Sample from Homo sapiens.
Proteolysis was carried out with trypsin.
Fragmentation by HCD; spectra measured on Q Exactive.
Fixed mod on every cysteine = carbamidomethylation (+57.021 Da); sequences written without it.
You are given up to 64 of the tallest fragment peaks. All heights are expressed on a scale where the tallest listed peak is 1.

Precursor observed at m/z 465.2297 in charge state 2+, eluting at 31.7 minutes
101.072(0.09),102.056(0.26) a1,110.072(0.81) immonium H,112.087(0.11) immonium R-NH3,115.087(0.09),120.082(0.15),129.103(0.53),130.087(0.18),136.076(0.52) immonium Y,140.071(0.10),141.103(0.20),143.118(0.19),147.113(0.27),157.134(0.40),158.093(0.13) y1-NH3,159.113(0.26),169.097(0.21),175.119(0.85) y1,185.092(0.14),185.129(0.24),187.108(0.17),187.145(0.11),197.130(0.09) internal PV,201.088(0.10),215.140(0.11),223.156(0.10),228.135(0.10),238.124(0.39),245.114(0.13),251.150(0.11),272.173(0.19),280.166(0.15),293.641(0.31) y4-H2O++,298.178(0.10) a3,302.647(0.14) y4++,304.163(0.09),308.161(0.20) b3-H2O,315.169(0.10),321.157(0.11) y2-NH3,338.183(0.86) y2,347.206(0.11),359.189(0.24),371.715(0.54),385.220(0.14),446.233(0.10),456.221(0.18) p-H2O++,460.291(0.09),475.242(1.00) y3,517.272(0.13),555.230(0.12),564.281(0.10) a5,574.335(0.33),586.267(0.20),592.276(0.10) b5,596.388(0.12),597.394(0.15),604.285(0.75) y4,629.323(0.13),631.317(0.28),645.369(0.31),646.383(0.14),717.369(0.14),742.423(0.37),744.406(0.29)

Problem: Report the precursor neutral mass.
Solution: 928.445 Da, found by subtracting 1.00728 from the m/z and multiplying the difference by 2.

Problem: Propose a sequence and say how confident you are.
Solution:
1) EPVEHYR - 0.90